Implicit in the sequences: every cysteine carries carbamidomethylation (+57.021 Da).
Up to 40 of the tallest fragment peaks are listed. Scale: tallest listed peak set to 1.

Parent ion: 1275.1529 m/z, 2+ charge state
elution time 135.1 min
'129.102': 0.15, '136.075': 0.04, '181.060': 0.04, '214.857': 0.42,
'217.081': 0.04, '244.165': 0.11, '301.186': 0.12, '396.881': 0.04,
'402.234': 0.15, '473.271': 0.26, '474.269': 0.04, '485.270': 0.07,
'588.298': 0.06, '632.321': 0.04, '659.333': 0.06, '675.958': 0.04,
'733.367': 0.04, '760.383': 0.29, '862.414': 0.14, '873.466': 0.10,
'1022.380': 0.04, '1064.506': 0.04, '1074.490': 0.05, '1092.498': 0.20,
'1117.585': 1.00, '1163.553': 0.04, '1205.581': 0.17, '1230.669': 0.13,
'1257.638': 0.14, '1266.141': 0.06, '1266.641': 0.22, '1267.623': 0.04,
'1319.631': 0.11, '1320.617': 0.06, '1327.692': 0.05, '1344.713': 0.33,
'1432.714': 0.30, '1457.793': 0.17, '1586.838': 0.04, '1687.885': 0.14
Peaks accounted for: 244.165: y(2)+, 301.186: y(3)+, 402.234: y(4)+, 473.271: y(5)+, 588.298: y(6)+, 659.333: y(7)+, 760.383: y(8)+, 873.466: y(9)+, 1117.585: y(11)+, 1230.669: y(12)+, 1344.713: y(13)+, 1457.793: y(14)+, 1586.838: y(15)+, 1687.885: y(16)+, 632.321: b(6)+, 733.367: b(7)+, 862.414: b(8)+, 1092.498: b(10)+, 1205.581: b(11)+, 1319.631: b(12)+, 1432.714: b(13)+, 129.102: y(1)-H2O+, 1327.692: y(13)-NH3+, 1074.490: b(10)-H2O+, 1064.506: a(10)+, 1266.141: parent-H2O++, 1266.641: parent-NH3++
Putative IDs: {"KELSSSTETEINLPFITADATGPK": "near certain, 99%"}
Monoisotopic mass: 2548.2908 Da; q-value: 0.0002

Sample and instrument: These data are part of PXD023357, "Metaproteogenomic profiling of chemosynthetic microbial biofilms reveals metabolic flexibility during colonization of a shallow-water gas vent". Protease for the digest: trypsin.